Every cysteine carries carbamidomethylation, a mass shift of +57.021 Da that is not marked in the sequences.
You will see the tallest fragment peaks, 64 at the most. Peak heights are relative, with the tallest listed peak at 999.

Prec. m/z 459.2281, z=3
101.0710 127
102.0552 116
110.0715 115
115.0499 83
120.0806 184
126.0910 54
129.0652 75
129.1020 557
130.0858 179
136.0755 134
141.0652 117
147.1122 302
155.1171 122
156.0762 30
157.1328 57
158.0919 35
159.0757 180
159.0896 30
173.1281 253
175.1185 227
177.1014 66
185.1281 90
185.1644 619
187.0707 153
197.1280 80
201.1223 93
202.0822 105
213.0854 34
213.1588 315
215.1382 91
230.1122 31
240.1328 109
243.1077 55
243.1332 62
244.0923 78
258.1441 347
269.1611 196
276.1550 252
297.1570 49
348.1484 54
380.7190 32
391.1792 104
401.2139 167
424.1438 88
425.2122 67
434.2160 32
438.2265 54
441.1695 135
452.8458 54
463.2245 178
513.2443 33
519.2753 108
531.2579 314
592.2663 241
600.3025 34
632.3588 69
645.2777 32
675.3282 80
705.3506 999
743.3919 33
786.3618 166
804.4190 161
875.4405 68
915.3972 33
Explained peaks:
147.1122 y1
276.1550 y2
391.1792 y3
519.2753 y4
632.3588 y5
875.4405 y7
438.2265 y7 2+
531.2579 y9 2+
115.0499 b2
202.0822 b3
129.1020 y1-H2O
130.0858 y1-NH3
258.1441 y2-H2O
743.3919 y6-NH3
297.1570 b4-H2O
101.0710 imm. Q
102.0552 imm. E
ID: GGSLGEN[Deamidated]QIKDEK (0.85); or GGSLGENQ[Deamidated]IKDEK (0.10)
Same sequence; the site is what is uncertain.
Modified residues: deamidation on N7
Chemical formula: C56H94N16O24
Error: -0.2 ppm
Bond coverage: 9 of 12
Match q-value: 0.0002
Source protein: Caldesmon 1 (Cald1, E9QA16)
Position in protein: 198-210
Organism: Mus musculus
Residues whose order the peaks leave open: G5-E6, N7-Q8

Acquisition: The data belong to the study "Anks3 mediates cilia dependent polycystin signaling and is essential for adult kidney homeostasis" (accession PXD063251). Organism of origin: Mus musculus. Sample details: strain: Pkd1 flox/flox; Pax8rtTA; TetOCre; material: primary kidney cell culture; extract: anti-Anks3 immunoprecipitate, 75 kDa gel band. Enzyme used for proteolysis: trypsin. The data come from Q Exactive Plus.